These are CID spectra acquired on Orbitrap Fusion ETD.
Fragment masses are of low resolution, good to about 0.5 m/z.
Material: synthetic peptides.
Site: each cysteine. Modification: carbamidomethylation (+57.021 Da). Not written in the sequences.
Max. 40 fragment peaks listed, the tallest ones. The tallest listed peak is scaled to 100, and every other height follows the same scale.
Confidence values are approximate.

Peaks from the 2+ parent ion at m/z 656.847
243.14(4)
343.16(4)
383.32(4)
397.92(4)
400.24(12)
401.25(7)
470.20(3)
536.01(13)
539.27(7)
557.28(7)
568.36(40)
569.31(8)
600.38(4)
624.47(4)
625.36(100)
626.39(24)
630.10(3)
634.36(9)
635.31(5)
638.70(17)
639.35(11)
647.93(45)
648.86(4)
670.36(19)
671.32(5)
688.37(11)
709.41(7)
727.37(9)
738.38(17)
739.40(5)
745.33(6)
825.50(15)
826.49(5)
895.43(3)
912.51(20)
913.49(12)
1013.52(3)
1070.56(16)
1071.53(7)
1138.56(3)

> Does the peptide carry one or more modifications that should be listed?
The answer is no.

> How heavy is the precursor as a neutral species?
1311.679 Da = 2 × (m/z − 1.00728).

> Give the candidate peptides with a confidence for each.
1. LEGTSSIGPAGPAR	0.99

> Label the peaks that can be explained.
y3 +PAR = 343.16, y4 +G = 400.24, y6 +PA = 568.36, y7 +G = 625.36, y8 +I = 738.38, y9 +S = 825.50, y10 +S = 912.51, y11 +T = 1013.52, y12 +G = 1070.56, y12++ = 536.01, y13++ +E = 600.38, b2 +LE = 243.14, b4 +GT = 401.25, b7 +SSI = 688.37, b8 +G = 745.33, b10 +PA = 913.49, b13 +GPA = 1138.56, b5-H2O = 470.20, b6-H2O = 557.28, b7-H2O = 670.36, b8-H2O = 727.37, p-H2O++ = 647.93, y6 M+1 = 569.31, y7 M+1 = 626.39, b7-H2O M+1 = 671.32, y8 M+1 = 739.40, y9 M+1 = 826.49, y12 M+1 = 1071.53